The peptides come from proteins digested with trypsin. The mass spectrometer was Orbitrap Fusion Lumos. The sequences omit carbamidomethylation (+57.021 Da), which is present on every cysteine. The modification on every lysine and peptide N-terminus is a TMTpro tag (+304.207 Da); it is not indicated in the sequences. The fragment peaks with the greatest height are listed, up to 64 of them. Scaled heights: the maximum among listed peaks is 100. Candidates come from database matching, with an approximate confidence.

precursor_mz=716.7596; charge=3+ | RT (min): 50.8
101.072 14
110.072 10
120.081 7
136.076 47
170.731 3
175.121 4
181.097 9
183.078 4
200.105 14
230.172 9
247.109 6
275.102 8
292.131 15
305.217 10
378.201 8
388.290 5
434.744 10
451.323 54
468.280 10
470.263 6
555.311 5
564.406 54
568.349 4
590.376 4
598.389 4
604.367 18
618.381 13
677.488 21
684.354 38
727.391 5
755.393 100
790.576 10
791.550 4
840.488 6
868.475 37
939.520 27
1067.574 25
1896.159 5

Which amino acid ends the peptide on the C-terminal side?
K, that is, lysine.

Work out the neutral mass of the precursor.
Neutral mass = 3 × (m/z − 1.00728) = 2147.257 Da.

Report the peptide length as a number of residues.
It contains 13 residues.

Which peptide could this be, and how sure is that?
YSEAIAQYQLIIK
Estimated probability: 0.99

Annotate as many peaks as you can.
101.072 [Q immonium], 136.076 [Y immonium], 200.105 [int AQ], 292.131 [int QY], 305.217 [whole tag], 451.323 [y1], 468.280 [b1], 555.311 [b2], 564.406 [y2], 677.488 [y3], 684.354 [b3], 755.393 [b4], 790.576 [y4], 840.488 [a5], 868.475 [b5], 939.520 [b6], 1067.574 [b7]

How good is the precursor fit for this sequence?
The theoretical m/z is 716.7569, which gives an error of +3.8 ppm.

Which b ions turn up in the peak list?
b1, b2, b3, b4, b5, b6 and b7.